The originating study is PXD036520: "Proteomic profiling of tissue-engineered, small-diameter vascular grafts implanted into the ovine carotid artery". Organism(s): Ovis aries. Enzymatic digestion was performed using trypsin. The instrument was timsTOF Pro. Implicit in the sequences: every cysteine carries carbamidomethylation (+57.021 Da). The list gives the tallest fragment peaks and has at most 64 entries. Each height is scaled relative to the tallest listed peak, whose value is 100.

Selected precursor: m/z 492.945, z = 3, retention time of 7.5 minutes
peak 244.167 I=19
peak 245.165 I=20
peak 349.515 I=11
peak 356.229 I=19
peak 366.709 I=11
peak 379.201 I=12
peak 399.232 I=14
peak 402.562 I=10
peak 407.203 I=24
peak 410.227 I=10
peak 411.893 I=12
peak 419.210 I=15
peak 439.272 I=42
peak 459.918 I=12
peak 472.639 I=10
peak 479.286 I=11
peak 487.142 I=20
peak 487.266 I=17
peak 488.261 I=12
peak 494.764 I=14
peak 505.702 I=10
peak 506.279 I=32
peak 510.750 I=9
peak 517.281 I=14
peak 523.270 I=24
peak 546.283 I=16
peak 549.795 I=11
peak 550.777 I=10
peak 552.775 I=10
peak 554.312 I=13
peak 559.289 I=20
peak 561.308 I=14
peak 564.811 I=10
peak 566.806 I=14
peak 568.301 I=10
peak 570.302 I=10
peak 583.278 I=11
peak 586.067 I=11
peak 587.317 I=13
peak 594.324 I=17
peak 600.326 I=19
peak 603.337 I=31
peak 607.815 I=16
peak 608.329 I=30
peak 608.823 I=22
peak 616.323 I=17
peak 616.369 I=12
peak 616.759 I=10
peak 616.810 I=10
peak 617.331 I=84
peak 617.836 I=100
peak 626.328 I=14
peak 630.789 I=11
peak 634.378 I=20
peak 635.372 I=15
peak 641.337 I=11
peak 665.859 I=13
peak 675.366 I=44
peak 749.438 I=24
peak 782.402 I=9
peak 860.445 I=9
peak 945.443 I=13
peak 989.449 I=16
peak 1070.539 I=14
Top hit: KVQEDKPHTAVPK (prob. 90%)
Mods: none; Taxon: Ovis aries; Neutral mass: 1475.813 Da
Matched peaks: b11^2 13C at 617.84, b11^2 at 617.33, y8^2 at 439.27, internal PHTAV at 506.28, b11-H2O^2 at 608.33, b9-H2O^2 at 523.27, y7 at 749.44, b11-NH3^2 at 608.82, b10-NH3^2 at 559.29, y6-H2O at 634.38, y2 at 244.17, b3 at 356.23, p-NH3^3 at 487.27, y11-H2O^2 at 616.32, y10^2 at 561.31, b12^2 at 665.86, y9-NH3^2 at 488.26, b5-NH3 at 583.28, y7-NH3^2 at 366.71, y11-NH3^2 at 616.81